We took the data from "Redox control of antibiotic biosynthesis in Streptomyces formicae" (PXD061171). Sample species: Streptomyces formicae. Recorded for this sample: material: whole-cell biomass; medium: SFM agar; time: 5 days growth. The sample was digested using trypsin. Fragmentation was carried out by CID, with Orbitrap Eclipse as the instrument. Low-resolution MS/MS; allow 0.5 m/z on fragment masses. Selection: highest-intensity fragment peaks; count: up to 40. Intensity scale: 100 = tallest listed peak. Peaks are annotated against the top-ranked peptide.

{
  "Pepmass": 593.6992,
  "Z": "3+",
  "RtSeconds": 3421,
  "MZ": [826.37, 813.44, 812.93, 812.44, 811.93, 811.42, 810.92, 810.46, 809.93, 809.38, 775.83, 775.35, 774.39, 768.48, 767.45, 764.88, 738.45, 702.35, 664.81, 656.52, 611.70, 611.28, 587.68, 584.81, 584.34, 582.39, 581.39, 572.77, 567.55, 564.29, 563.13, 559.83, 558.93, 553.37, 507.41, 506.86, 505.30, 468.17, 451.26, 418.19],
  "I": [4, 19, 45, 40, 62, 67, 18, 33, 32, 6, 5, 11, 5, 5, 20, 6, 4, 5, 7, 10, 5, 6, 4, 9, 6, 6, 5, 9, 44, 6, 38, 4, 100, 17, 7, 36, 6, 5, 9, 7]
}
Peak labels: 451.26 y1+ | 506.86 y3++ | 468.17 b1+ | 581.39 b2+ | 767.45 b4+ | 553.37 a2+ | 768.48 b4+ M+1
Interpretation: (+304.21)-YLADK(+304.21)EK(+304.21) (confident)
Molecular formula: C63[13C]21H138N12[15N]6O22
Mass error: -0.1 ppm
Intensity explained: 13%
Backbone bonds with an ion: 4 of 6
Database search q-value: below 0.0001
Protein: UvrABC system protein C (uvrC, A0A291Q632)
Organism: Streptomyces formicae
Residues whose order the peaks leave open: A3-D4, K5-E6